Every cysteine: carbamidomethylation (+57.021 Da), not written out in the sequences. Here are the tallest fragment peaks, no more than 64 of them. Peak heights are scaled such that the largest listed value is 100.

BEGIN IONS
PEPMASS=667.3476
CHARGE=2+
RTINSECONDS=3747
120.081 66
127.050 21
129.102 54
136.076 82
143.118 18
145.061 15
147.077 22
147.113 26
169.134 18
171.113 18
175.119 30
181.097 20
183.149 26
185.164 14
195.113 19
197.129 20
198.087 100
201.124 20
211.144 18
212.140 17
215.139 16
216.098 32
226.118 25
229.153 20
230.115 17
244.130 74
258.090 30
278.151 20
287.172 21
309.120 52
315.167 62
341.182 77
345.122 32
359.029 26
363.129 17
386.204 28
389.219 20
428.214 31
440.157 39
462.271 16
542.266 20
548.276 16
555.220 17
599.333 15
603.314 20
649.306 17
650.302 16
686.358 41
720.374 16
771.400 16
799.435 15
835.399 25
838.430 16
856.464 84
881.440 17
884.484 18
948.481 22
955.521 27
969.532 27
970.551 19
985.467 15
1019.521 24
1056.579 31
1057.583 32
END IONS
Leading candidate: [Carbamyl]-TAVALDAM[Oxidation]LNQK (prob. 0.90)
Formula: C55H96N16O20S | Calculated mass: 1332.6708 Da | Precursor error: +7.4 ppm | Intensity explained: 27% | Backbone bonds with an ion: 8 of 11 | Protein match: ATP synthase subunit alpha (ATP1, A0ABP0DS18) | Position in protein: 215-226
Fragment assignments: y1-H2O+ 129.102, b1+ 145.061, y1+ 147.113, b2-H2O+ 198.087, b2+ 216.098, a3+ 287.172, b3+ 315.167, b4+ 386.204, y3+ 389.219, y6+ 720.374, y7-CH4SO+ 771.400, y7+ 835.399, y8-CH4SO+ 884.484, y8+ 948.481, y9-CH4SO+ 955.521, y9+ 1019.521

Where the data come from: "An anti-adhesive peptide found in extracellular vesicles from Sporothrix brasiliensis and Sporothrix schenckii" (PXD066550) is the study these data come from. Species: Sporothrix sp. Digestion enzyme: trypsin. Instrument = Orbitrap Exploris 480; fragmentation = HCD.